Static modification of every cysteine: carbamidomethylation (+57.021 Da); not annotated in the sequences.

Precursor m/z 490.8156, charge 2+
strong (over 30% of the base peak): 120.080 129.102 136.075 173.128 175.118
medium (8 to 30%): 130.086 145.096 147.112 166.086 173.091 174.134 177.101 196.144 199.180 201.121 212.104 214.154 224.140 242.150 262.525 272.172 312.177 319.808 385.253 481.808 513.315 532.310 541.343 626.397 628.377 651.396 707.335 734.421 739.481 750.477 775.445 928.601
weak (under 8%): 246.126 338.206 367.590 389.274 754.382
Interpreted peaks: [(175.118, "y1 +R"), (272.172, "y2 +P"), (385.253, "y3 +L"), (513.315, "y4 +Q"), (626.397, "y5 +L"), (739.481, "y6 +L"), (242.150, "b2 +QL"), (224.140, "b2-H2O"), (338.206, "b3-NH3"), (214.154, "a2"), (481.808, "p-H2O^2+")]
Best candidate: QLLLQLPR
Estimated probability: 99%
PTMs: none
Chemical formula: C45H81N13O11
Mass error: -1.2 ppm
Bonds covered: 6 of 7
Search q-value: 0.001
Protein match: Protein espinas (lim-9, A0A0K3AQM0)
Location: 369-376
Protein's organism: Caenorhabditis elegans
Residues whose order the peaks leave open: Q1-L2

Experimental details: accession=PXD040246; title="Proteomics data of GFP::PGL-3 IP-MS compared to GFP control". The sample is from Caenorhabditis elegans. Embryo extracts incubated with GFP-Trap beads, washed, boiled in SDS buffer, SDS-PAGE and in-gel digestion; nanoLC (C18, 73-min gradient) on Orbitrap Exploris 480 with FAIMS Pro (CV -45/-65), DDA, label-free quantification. Conditions of this sample: material: embryos; treatment: heat stress (26 °C); extract: GFP-Trap immunoprecipitation. The digestion used trypsin. MS/MS on Orbitrap Exploris 480, fragmentation by HCD.